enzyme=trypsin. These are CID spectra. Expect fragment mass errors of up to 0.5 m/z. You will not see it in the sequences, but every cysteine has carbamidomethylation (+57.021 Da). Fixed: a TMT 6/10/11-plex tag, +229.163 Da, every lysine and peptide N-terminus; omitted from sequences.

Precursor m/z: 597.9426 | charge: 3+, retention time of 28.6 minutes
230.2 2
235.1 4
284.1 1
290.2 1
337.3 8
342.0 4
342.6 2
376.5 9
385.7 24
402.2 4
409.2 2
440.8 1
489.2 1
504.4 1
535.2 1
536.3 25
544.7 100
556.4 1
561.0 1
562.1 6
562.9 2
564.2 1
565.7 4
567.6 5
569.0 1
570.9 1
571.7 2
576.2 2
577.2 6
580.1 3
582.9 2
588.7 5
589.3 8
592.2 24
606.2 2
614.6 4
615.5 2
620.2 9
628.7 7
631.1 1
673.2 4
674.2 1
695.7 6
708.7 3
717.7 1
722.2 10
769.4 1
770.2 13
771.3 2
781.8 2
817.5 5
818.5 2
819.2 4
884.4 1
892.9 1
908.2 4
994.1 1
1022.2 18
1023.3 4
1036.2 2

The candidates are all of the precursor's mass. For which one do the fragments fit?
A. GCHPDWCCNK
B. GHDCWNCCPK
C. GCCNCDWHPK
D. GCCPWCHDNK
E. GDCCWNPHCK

E fits best.

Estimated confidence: 99%
Annotated peaks:
m/z 337.3: y3++
m/z 385.7: y4++
m/z 402.2: b2+
m/z 536.3: y2+
m/z 562.1: b3+
m/z 562.9: b3+ 13C
m/z 592.2: precursor-H2O+++
m/z 620.2: b8-NH3++ or b8-H2O++
m/z 628.7: b8++
m/z 673.2: y3+
m/z 674.2: y3+ 13C
m/z 695.7: y8++
m/z 708.7: b9++
m/z 722.2: b4+
m/z 770.2: y4+
m/z 771.3: y4+ 13C
m/z 908.2: b5+
m/z 1022.2: b6+
m/z 1023.3: b6+ 13C